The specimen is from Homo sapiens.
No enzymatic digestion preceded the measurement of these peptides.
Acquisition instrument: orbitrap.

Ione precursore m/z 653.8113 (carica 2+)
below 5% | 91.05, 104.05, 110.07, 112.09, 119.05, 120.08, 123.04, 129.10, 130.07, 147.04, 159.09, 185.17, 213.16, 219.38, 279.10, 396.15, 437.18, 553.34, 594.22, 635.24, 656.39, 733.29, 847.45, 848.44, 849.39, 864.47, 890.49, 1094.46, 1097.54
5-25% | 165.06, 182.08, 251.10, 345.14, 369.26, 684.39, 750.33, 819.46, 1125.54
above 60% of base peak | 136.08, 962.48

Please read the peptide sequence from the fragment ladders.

A neutral mass of 1305.608 Da follows from the precursor at m/z 653.8113 with charge 2+.

y ladder from the C-terminus, baseline water + proton = 19.018:
y1 182.08: +163.06 = Y
y2 345.14: +163.06 = Y
y 1094.46: +749.32 = an unassigned stretch
MH+ - last y ion: 212.16 = a gap that fits L/I + V (order open)

Take a proton (1.007) as the start and read the b series from the N-terminus:
b2 213.16: +212.15 = a gap that fits L/I + V (order open)
b3 369.26: +156.10 = R
b5 553.34: +184.08 = a gap that fits P + S (order open)
b6 684.39: +131.05 = M
b7 847.45: +163.06 = Y
b8 962.48: +115.03 = D
b9 1125.54: +163.06 = Y
From: last b ion; to: whole peptide (MH+ - H2O); difference: 163.06 = Y

These singly charged ions give only part of the sequence: [212.15 Da]R[184.08 Da]MYDYY.

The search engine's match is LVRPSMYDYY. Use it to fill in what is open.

LV accounts for the 212.15 gap (calc. 212.152).
PS accounts for the 184.08 gap (calc. 184.085).
Total: 1305.606 Da calculated, 1305.608 Da from the precursor.

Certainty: 0.99
Matched peaks: 104.05 [M immonium]; 112.09 [R-NH3 immonium]; 136.08 [Y immonium]; 182.08 [y1]; 185.17 [a2]; 213.16 [b2]; 251.10 [int YD-CO]; 279.10 [int YD]; 345.14 [y2]; 369.26 [b3]; 553.34 [b5]; 594.22 [int PSMYD]; 656.39 [a6]; 684.39 [b6]; 819.46 [a7]; 847.45 [b7]; 962.48 [b8]; 1094.46 [y8]; 1125.54 [b9]